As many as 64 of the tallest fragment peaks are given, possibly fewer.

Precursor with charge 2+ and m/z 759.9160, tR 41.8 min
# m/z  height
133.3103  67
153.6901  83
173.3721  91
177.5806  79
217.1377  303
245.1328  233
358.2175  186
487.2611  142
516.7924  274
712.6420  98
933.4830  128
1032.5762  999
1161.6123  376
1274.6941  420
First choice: MILEPEELILYR
Probability correct: 90%
PTMs: none | Formula: C70H115N15O20S | Theoretical neutral mass: 1517.8164 Da | Precursor error: +0.7 ppm | Bonds covered: 3 of 11 | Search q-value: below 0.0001 | Observed mass: 1517.817 Da
Labelled peaks:
- y_8, 1032.5762
- y_8^2, 516.7924
- y_9, 1161.6123
- y_10, 1274.6941
- b_2, 245.1328
- b_3, 358.2175
- b_4, 487.2611
- a_2, 217.1377

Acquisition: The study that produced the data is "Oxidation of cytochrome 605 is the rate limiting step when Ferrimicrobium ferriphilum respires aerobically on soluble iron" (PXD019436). The origin of the sample is Ferrimicrobium acidiphilum DSM 19497. Experimental condition: strain: DSM 19497; material: cells. Digestion was done with trypsin. Which instrument and fragmentation? Orbitrap Fusion and HCD.